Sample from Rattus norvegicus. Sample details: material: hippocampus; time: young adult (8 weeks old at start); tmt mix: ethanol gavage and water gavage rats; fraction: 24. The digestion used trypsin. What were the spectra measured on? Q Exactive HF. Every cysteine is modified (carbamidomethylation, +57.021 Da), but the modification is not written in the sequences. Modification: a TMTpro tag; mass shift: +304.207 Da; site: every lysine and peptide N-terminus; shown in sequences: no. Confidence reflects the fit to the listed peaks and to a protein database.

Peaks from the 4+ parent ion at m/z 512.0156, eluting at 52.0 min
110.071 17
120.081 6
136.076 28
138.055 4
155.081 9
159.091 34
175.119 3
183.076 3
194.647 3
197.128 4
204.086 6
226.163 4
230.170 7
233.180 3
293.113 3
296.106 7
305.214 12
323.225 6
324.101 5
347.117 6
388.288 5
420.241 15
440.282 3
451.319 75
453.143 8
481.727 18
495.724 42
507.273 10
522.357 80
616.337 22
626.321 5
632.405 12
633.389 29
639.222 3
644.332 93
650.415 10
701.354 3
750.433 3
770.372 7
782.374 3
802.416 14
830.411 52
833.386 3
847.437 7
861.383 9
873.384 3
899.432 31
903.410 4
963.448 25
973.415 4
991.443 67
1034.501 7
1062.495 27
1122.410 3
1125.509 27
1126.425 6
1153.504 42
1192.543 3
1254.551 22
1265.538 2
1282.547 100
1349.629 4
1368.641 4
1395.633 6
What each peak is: 451.32 y1+ | 226.16 y1++ | 522.36 y2+ | 650.42 y3+ | 701.35 y8++ | 420.24 b1+ | 507.27 b2+ | 644.33 b3+ | 830.41 b4+ | 495.72 b5++ | 1153.50 b6+ | 1282.55 b7+ | 1395.63 b8+ | 632.41 y3-H2O+ | 633.39 y3-NH3+ | 626.32 b3-H2O+ | 616.34 a3+ | 802.42 a4+ | 1125.51 a6+ | 1254.55 a7+ | 293.11 internal YE | 296.11 internal CY-CO | 324.10 internal CY | 347.12 internal WC | 453.14 internal CYE | 639.22 internal WCYE | 110.07 immonium H | 136.08 immonium Y | 159.09 immonium W | 305.21 whole tag
Best match: DSHWCYEIQAK
How sure: confident, 99%
PTMs: only the fixed ones; Chemical formula: C79[13C]14H139N19[15N]4O26S; Bonds covered: 10 of 10; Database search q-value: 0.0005; Precursor neutral mass: 2044.033 Da; Specificity: one end was not made by the enzyme